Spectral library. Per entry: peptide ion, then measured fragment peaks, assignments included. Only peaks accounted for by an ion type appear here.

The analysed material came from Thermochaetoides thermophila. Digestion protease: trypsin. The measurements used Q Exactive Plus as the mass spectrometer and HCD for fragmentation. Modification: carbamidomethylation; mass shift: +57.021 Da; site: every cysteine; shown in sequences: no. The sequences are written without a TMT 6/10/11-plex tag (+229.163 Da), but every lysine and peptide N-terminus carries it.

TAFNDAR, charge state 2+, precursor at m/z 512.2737
112.087 = 0.02 immonium R-NH3
120.080 = 0.02 immonium F
158.092 = 0.06 y1-NH3
175.119 = 0.16 y1
229.129 = 0.06 y2-NH3
230.076 = 0.01 internal ND
230.170 = 0.19 whole tag
246.155 = 1.00 y2
303.222 = 0.03 a1
331.217 = 0.08 b1
374.260 = 0.02 a2
402.254 = 0.13 b2
458.198 = 0.01 y4-NH3
503.265 = 0.02 prec-H2O(2+)
503.761 = 0.03 prec-NH3(2+)
521.329 = 0.02 a3
549.323 = 0.10 b3
622.293 = 0.02 y5
635.371 = 0.02 a4
663.365 = 0.09 b4
693.329 = 0.05 y6
760.382 = 0.02 b5-H2O
761.369 = 0.04 b5-NH3
778.392 = 0.82 b5
849.424 = 0.04 b6
Match probability: 99%